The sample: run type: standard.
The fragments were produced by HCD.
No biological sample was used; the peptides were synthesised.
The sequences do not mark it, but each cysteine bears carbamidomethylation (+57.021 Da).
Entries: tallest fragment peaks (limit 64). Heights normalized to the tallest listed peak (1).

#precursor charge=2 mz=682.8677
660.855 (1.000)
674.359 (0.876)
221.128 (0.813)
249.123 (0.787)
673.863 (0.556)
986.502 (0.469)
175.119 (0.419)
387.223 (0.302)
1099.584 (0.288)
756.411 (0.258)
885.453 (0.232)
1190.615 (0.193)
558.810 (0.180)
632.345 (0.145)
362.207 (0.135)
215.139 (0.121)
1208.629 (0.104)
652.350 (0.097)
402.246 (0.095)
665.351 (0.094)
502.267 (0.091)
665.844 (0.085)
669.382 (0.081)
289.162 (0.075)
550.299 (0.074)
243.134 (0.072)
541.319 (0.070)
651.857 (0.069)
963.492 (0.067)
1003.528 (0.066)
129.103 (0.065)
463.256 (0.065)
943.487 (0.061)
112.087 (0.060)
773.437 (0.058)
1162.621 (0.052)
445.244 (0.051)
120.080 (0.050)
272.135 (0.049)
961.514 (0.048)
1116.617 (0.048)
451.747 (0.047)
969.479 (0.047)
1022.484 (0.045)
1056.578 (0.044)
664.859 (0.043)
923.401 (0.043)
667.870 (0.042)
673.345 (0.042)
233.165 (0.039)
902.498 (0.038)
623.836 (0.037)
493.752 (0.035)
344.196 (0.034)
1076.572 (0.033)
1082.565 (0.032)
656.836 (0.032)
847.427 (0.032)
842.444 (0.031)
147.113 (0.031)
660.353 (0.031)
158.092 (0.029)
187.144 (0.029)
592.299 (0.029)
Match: TFLTESQRLNR
Probability: 0.99
Close rivals: none close
PTMs: none
Molecular formula: C58H97N19O19
Monoisotopic mass: 1363.7208 Da
Error: +0.0 ppm
Cleavages seen: 8 of 10
Marked peaks:
112.09	Imm-R-NH3
120.08	Imm-F
158.09	y1-NH3
175.12	y1
187.14	internal-LT-CO
215.14	internal-LT
221.13	a2
249.12	b2
272.14	y2-NH3
289.16	y2
344.20	b3-H2O
362.21	b3
387.22	y6++
402.25	y3
445.24	b4-H2O
451.75	y7++
463.26	b4
493.75	y8-NH3++
502.27	y8++
541.32	y4-NH3
550.30	y9-NH3++
558.81	y9++
592.30	b5
623.84	y10-NH3++
632.35	y10++
669.38	y5-NH3
673.86	parent-H2O++
674.36	parent-NH3++
756.41	y6-NH3
773.44	y6
885.45	y7-NH3
963.49	b8
986.50	y8-NH3
1003.53	y8
1076.57	b9
1099.58	y9-NH3
1116.62	y9
1162.62	a10
1190.62	b10